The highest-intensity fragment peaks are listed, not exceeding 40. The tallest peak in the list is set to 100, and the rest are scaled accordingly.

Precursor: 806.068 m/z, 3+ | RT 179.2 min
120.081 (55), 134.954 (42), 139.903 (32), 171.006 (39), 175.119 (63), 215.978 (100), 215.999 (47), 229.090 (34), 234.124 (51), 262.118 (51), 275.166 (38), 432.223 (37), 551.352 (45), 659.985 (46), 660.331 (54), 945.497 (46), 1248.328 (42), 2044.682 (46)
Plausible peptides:
  NFEWLENLANQLNGIVEEQR (prob. 60%)
Interpreted peaks: 175.119 is y(1); 120.081 is imm. F; 660.331 is y(5); 262.118 is b(2); 234.124 is a(2); 432.223 is y(3)

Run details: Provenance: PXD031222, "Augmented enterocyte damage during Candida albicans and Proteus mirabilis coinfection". Organisms in this study: Candida albicans and Proteus mirabilis HI4320. Sample details: strain: HI4320; medium: KBM cell culture medium; treatment: none (unconditioned medium); time: 5 h. Digestion of the proteins employed trypsin. The instrument used was Q Exactive HF.